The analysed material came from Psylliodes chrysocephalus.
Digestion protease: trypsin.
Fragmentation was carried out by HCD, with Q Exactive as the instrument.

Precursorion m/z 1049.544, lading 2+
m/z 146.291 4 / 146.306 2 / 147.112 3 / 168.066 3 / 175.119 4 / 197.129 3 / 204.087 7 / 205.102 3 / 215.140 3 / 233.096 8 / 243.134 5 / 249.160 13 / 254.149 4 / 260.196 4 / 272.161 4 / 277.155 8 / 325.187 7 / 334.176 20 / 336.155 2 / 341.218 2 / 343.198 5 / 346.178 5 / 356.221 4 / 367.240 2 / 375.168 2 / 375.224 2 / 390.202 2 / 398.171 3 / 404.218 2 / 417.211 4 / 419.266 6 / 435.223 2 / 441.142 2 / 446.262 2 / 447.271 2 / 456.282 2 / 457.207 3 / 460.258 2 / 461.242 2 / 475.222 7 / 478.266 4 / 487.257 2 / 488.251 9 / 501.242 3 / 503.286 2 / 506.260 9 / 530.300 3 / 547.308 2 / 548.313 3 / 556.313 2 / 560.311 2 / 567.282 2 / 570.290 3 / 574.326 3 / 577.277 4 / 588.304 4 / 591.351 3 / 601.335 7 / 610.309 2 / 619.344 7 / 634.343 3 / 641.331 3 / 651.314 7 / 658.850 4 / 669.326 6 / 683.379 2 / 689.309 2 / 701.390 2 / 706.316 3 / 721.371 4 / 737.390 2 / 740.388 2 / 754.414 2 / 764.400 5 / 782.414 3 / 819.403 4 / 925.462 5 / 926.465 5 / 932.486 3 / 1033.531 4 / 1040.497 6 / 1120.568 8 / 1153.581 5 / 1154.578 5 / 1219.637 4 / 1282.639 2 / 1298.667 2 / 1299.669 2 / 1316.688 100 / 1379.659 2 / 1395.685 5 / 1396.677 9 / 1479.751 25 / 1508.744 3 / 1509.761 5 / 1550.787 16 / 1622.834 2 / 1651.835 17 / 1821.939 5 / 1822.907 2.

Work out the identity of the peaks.
175.119 -> y1, 577.277 -> y4, 706.316 -> y5, 819.403 -> y6, 932.486 -> y7, 1033.531 -> y8, 1120.568 -> y9, 1219.637 -> y10, 1316.688 -> y11, 658.850 -> y11²⁺, 1479.751 -> y12, 1550.787 -> y13, 1651.835 -> y14, 1821.939 -> y16, 277.155 -> b2, 334.176 -> b3, 548.313 -> b5, 619.344 -> b6, 782.414 -> b7, 1298.667 -> y11-H2O, 1299.669 -> y11-NH3, 530.300 -> b5-H2O, 601.335 -> b6-H2O, 764.400 -> b7-H2O, 249.160 -> a2, 591.351 -> a6, 754.414 -> a7, 197.129 -> int. PV, 215.140 -> int. LT, 243.134 -> int. LE, 254.149 -> int. GLT-H2O, 272.161 -> int. GLT, 336.155 -> int. TAY, 343.198 -> int. GLTA

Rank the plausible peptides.
YIGLTAYPVSTLLEC[Carbamidomethyl]IER
Reliability: very high
Apparently also in the isolation window: TMLELLNQLDGFSSTADIK/2 at m/z 1048.53, with 147.112 -> y1, 233.096 -> b2, 260.196 -> y2, 346.178 -> b3, 375.224 -> y3, 446.262 -> y4, 475.222 -> b4, 547.308 -> y5, 588.304 -> b5, 634.343 -> y6, 701.390 -> b6, 721.371 -> y7, 925.462 -> y9, 1153.581 -> y11